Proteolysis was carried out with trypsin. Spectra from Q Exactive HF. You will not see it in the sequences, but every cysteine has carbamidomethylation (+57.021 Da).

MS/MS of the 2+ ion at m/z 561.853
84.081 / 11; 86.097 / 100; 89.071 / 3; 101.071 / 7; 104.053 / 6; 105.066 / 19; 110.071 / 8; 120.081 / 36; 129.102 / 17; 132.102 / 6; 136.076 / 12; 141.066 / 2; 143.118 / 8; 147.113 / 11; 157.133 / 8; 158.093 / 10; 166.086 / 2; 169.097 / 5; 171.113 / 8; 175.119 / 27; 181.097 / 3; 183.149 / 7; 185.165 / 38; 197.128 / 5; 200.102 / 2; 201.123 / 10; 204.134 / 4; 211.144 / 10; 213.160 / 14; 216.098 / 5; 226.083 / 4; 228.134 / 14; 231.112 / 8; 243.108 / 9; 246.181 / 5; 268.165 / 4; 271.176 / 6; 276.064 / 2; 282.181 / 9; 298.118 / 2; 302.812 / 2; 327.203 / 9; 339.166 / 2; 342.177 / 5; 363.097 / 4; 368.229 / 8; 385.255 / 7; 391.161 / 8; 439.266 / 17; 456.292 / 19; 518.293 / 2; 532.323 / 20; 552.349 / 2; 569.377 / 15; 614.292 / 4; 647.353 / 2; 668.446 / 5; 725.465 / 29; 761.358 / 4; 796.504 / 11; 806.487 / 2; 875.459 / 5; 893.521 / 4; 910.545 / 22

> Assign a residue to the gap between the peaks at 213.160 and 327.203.
Subtraction gives 114.043, which matches the residue mass of asparagine (N) (114.043).

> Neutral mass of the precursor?
1121.691 Da, obtained as 2 × (m/z − 1.00728).

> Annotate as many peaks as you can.
y(1) +R = 175.119; y(4) +PAL = 456.292; y(5) +L = 569.377; y(6) +V = 668.446; y(7) +G = 725.465; y(8) +A = 796.504; y(9) +N = 910.545; b(2) +VI = 213.160; b(3) +N = 327.203; y(1)-NH3 = 158.093; y(2)-NH3 = 271.176; y(4)-NH3 = 439.266; y(5)-NH3 = 552.349; y(9)-NH3 = 893.521; a(2) = 185.165; int(PA) = 169.097; int(LP-CO) = 183.149; int(LP) = 211.144; int(IN) = 228.134; int(NAG) = 243.108; int(LPA) = 282.181; int(NAGV) = 342.177; L/I immonium = 86.097

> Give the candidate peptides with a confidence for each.
VINAGVLPALR
Match probability: 98%